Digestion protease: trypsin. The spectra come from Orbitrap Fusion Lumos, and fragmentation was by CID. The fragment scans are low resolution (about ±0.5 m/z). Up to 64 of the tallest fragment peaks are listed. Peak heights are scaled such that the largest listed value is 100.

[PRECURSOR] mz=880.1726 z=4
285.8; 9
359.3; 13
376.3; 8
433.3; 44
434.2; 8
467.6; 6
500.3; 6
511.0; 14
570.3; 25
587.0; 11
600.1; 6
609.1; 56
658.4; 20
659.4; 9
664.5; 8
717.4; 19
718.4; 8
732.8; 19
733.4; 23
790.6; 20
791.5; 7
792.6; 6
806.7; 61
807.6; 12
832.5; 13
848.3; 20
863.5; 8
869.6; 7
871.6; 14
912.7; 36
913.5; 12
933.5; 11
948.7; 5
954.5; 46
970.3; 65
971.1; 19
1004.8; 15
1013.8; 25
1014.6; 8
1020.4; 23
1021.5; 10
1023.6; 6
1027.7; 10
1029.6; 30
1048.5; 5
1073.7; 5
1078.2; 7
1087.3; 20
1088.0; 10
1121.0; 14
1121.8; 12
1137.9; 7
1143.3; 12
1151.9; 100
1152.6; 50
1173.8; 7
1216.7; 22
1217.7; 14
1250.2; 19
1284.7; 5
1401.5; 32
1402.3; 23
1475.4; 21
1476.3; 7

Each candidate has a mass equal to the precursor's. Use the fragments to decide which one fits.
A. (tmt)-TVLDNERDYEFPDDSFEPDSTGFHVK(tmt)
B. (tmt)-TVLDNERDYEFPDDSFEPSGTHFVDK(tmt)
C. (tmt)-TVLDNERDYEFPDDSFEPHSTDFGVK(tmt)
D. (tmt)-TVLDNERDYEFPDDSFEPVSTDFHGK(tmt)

Answer D: (tmt)-TVLDNERDYEFPDDSFEPVSTDFHGK(tmt). For the b and y ions, the match counts are 19 for A, 18 for B, 18 for C and 30 for D.

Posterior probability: 0.99
Peak annotations: 376.3 y1, 433.3 y2, 570.3 y3, 285.8 y3^2+, 717.4 y4, 832.5 y5, 933.5 y6, 1020.4 y7, 511.0 y7^2+, 1216.7 y9, 609.1 y9^2+, 790.6 y12^2+, 848.3 y13^2+, 1027.7 y16^2+, 1173.8 y18^2+, 658.4 b4, 587.0 b8^2+, 732.8 b10^2+, 806.7 b11^2+, 912.7 b13^2+, 970.3 b14^2+, 1013.8 b15^2+, 1087.3 b16^2+, 1151.9 b17^2+, 1401.5 b22^2+, 1078.2 b16-H2O^2+, 359.3 y4^2+ or y1-NH3, 1029.6 a7 or b24^3+, 434.2 y2 iso1, 659.4 b4 iso1, 718.4 y4 iso1, 1021.5 y7 iso1, 1217.7 y9 iso1